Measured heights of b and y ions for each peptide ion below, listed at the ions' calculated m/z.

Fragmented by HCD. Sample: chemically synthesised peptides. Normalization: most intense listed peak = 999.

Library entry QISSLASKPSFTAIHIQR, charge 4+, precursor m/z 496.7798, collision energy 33
175.12 186 y1
242.15 105 b2
277.16 375 y4^2
303.18 211 y2
329.18 12 b3
329.19 12 y8^3
333.71 99 y5^2
369.22 72 y6^2
390.55 176 y10^3
416.21 23 b4
416.26 525 y3
419.75 104 y7^2
462.26 42 y12^3
485.94 197 y13^3
493.28 249 y8^2
523.64 106 y14^3
536.80 229 y9^2
552.65 50 y15^3
553.32 874 y4
581.66 80 y16^3
585.32 999 y10^2
649.37 118 y11^2
666.40 288 y5
692.89 79 y12^2
728.41 143 y13^2
737.44 305 y6
784.95 16 y14^2
838.49 287 y7
985.56 172 y8
1072.59 157 y9
1169.64 262 y10

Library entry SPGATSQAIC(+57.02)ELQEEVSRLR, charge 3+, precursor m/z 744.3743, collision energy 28
175.12 29 y1
185.09 151 b2
242.11 197 b3
313.15 211 b4
315.71 8 y5^2
380.23 9 y6^2
414.20 77 b5
501.23 8 b6
508.78 7 y8^2
565.32 20 y9^2
629.29 28 b7
629.84 24 y10^2
700.33 20 b8
709.86 137 y11^2
766.40 183 y12^2
801.92 306 y13^2
813.41 8 b9
865.95 240 y14^2
909.46 625 y15^2
959.99 999 y16^2
995.50 252 y17^2
1024.02 870 y18^2
1072.54 31 y19^2
1129.63 34 y9

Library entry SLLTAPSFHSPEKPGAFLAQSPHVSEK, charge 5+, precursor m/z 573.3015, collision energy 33
147.11 431 y1
201.12 999 b2
276.16 52 y2
300.16 106 y5^2
314.21 106 b3
348.69 224 y6^2
363.19 295 y3
392.20 143 y7^2
415.26 60 b4
456.23 73 y8^2
457.57 42 y13^3
462.26 186 y4
489.92 277 y14^3
491.75 155 y9^2
517.27 37 b15^3
548.29 96 y10^2
569.80 38 b11^2
599.31 205 y5
621.83 64 y11^2
634.32 60 b12^2
637.00 49 y18^3
651.35 100 b19^3
685.86 328 y13^2
696.37 489 y6
698.37 170 b13^2
731.71 90 y20^3
734.38 334 y14^2
760.72 98 y21^3
783.40 325 y7
793.07 363 y22^3
798.43 74 y15^2
816.75 130 y23^3
911.46 294 y8
911.48 294 y17^2
976.52 88 b19^2
982.50 214 y9
1095.58 67 y10